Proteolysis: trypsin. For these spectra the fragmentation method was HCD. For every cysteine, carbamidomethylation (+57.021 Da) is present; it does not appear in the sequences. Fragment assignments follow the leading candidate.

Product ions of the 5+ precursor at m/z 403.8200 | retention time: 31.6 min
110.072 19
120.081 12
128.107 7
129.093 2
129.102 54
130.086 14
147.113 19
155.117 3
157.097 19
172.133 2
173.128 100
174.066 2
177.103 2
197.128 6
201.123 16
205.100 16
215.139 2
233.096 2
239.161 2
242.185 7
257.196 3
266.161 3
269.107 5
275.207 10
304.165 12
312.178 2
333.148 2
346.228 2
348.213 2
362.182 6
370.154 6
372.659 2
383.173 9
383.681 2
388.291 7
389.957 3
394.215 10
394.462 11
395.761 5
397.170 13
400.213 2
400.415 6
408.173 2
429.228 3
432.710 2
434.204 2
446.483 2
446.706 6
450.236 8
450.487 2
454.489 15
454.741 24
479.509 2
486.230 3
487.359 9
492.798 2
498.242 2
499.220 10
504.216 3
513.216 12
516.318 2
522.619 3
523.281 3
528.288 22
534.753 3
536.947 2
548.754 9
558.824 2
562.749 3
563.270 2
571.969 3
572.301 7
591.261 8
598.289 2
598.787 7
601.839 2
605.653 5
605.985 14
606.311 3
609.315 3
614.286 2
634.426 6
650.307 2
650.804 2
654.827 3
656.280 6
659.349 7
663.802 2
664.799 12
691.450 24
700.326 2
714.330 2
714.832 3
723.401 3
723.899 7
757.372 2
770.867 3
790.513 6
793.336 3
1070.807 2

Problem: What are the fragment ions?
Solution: 147.113 y1 +K, 275.207 y2 +K, 388.291 y3 +I, 487.359 y4 +V, 634.426 y5 +F, 691.450 y6 +G, 346.228 y6^2, 790.513 y7 +V, 395.761 y7^2, 492.798 y9^2 +GH, 601.839 y11^2 +SM, 659.349 y12^2 +D, 723.401 y13^2 +K, 528.288 y14^3 +H, 571.969 y15^3 +M, 605.653 y16^3 +T, 201.123 b2 +TV, 129.102 y1-H2O, 130.086 y1-NH3, 257.196 y2-H2O, 173.128 a2, 400.213 p-H2O^5, 400.415 p-NH3^5, 157.097 int(VG), 205.100 int(TM-CO), 233.096 int(TM), 242.185 int(IK), 266.161 int(HK), 269.107 int(MH), 304.165 int(VGF), 370.154 int(TMH), 110.072 immonium H, 120.081 immonium F

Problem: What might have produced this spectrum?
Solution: TVTMHKDSMGHVGFVIKK 0.90

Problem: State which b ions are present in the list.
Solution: b2.

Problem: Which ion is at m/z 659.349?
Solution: The peak at m/z 659.349 is the ion y12^2, which here means the last 12 residues (DSMGHVGFVIKK), charge 2+.

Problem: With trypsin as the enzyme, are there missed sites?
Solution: 2, located after K6 and K17.